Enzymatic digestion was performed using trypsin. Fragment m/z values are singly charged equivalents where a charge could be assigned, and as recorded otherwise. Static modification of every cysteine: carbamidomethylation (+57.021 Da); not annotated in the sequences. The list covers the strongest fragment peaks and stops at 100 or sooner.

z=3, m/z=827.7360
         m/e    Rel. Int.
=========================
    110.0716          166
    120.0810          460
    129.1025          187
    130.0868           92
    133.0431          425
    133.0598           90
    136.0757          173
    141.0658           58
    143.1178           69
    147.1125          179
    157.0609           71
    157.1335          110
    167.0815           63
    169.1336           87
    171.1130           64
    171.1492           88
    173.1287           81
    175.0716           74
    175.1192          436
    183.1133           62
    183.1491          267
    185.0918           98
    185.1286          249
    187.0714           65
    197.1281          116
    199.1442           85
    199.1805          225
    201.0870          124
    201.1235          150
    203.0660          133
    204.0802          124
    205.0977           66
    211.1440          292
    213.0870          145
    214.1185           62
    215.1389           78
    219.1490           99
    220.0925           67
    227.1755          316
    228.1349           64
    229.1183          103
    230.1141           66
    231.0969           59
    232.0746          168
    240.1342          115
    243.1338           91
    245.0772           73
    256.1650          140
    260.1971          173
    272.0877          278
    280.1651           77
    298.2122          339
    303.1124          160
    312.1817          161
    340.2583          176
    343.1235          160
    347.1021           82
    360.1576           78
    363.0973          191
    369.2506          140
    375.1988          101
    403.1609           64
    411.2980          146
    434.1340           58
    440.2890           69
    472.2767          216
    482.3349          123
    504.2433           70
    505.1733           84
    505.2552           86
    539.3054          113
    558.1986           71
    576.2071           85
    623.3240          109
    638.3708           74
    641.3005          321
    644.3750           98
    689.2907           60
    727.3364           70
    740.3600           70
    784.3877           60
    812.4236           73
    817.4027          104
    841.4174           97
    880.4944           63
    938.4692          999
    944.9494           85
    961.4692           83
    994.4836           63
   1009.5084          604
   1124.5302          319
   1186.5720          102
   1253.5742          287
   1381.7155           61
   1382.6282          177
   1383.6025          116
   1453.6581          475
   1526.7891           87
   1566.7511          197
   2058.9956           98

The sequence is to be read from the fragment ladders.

Precursor record: m/z 827.7360 | charge 3+ | neutral mass 2480.186 Da.

y series | from C-terminus | start H2O + H+ (19.018):
y1 175.1192: +156.1014 = R
y3 375.1988: +200.0796 = a gap consistent with A + E
y4 504.2433: +129.0445 = E
y5 641.3005: +137.0572 = H
y6 740.3600: +99.0595 = V
y7 841.4174: +101.0574 = T
y8 938.4692: +97.0518 = P
y9 1009.5084: +71.0392 = A
y10 1124.5302: +115.0218 = D
y11 1253.5742: +129.0440 = E
y12 1382.6282: +129.0540 = E
y13 1453.6581: +71.0299 = A
y14 1566.7511: +113.0930 = L/I
Final y -> MH+: 914.44 = a gap, left open

b ions, from the N-terminus, starting at a proton (1.007):
b2 203.0660: +202.0587 = a gap consistent with A + M, or D + S
b3 363.0973: +160.0313 = C(+57.02)
b4 434.1340: +71.0367 = A
b5 505.1733: +71.0393 = A
b6 576.2071: +71.0338 = A
b7 689.2907: +113.0836 = L/I

From b 689.2907, y 1566.7511 and the neutral mass: 226.16 = maybe L/I + L/I

Putting the steps together: {202.0587}CAAAL{226.16}LAEEDAPTVHE{200.0796}R. This is not a full sequence. I and L are not distinguished.

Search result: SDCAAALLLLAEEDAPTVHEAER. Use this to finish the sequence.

SD accounts for the 202.0587 gap (calc. 202.059).
LL accounts for the 226.16 gap (calc. 226.168).
AE accounts for the 200.0796 gap (calc. 200.080).
The whole peptide comes to 2480.185 Da, against 2480.186 measured.

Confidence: very high
Fragment ions: 175.1192 y1 | 375.1988 y3 | 504.2433 y4 | 641.3005 y5 | 740.3600 y6 | 841.4174 y7 | 938.4692 y8 | 1009.5084 y9 | 505.2552 y9(2+) | 1124.5302 y10 | 1253.5742 y11 | 1382.6282 y12 | 1453.6581 y13 | 727.3364 y13(2+) | 1566.7511 y14 | 203.0660 b2 | 363.0973 b3 | 434.1340 b4 | 505.1733 b5 | 576.2071 b6 | 689.2907 b7 | 558.1986 b6-H2O | 175.0716 a2 | 214.1185 AAA internal | 256.1650 AAL internal | 298.2122 ALL internal | 303.1124 CAA internal | 340.2583 LLL internal | 347.1021 DCA internal | 369.2506 AALL internal | 411.2980 ALLL internal | 110.0716 imm(H) | 133.0431 imm(C(cam))